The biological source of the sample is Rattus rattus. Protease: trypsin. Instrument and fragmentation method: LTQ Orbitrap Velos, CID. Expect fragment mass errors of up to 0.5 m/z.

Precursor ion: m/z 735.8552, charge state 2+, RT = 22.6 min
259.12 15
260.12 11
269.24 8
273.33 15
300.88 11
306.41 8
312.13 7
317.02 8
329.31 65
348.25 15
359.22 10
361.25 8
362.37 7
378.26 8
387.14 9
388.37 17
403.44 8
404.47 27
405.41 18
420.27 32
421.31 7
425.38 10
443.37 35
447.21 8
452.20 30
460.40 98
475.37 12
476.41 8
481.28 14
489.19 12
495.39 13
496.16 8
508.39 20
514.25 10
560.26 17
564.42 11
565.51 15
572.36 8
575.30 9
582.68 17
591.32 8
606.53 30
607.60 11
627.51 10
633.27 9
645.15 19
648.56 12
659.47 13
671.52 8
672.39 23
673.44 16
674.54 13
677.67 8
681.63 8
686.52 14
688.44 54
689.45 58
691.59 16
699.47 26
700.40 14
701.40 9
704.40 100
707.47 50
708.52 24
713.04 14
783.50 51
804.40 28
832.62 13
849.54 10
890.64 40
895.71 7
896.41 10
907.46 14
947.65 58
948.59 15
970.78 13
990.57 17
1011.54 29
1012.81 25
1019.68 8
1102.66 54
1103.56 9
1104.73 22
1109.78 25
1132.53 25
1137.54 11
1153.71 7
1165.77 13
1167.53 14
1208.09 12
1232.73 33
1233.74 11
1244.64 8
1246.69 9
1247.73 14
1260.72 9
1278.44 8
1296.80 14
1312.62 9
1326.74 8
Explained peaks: 361.25: y3; 460.40: y4; 575.30: y5; 688.44: y6; 890.64: y8; 1019.68: y9; 452.20: b1; 783.50: b4; 896.41: b5; 1011.54: b6; 1296.80: b9; 1153.71: a8
Candidate: (+304.21)-M(+15.99)ESDLDVADR (almost certain)
Modifications: an iTRAQ 8-plex tag on the N-terminus and oxidation on M1
Chemical formula: C52[13C]7H99N16[15N]O24S
Matched intensity: 19%
Bond coverage: 7 of 9
Protein match: Synaptosomal-associated protein 47 (Snap47, Q6P6S0)
Measured neutral mass: 1469.696 Da